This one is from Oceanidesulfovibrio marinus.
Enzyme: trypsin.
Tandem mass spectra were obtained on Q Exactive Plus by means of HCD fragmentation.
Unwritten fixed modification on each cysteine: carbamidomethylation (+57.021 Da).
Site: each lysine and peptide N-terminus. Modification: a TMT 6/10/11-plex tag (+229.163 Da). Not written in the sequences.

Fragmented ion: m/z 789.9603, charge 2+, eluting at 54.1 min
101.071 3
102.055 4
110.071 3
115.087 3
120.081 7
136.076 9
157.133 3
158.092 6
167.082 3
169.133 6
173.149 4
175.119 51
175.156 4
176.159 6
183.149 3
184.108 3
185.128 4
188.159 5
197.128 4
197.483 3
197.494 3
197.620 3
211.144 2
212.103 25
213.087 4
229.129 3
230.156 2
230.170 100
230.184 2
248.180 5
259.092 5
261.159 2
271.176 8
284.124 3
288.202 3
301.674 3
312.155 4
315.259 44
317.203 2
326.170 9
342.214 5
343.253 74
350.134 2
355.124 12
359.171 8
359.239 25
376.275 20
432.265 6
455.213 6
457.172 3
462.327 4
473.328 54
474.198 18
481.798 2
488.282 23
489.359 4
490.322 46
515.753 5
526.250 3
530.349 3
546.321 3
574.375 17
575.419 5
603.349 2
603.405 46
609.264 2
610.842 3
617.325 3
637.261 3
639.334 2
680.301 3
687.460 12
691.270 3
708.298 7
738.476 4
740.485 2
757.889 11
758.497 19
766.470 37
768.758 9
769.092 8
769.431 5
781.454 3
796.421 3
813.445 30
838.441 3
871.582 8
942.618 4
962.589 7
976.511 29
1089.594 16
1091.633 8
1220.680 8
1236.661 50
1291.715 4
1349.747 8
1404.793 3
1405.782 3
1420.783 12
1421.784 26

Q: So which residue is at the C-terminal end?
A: Arginine [R].

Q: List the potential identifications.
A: IFIYPVEEAIR [99%]

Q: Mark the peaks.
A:
175.119,y1
288.202,y2
359.239,y3
488.282,y4
617.325,y5
813.445,y7
976.511,y8
1089.594,y9
1236.661,y10
343.253,b1
490.322,b2
603.405,b3
766.470,b4
962.589,b6
1091.633,b7
1220.680,b8
1291.715,b9
1404.793,b10
158.092,y1-NH3
271.176,y2-NH3
342.214,y3-NH3
796.421,y7-NH3
315.259,a1
462.327,a2
738.476,a4
157.133,internal-AI-CO
169.133,internal-PV-CO
185.128,internal-AI
197.128,internal-PV
259.092,internal-EE
261.159,internal-FI
326.170,internal-PVE
455.213,internal-PVEE
526.250,internal-PVEEA
639.334,internal-PVEEAI
102.055,imm E
120.081,imm F
136.076,imm Y
230.170,cleaved tag

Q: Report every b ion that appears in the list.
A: b1, b2, b3, b4, b6, b7, b8, b9 and b10.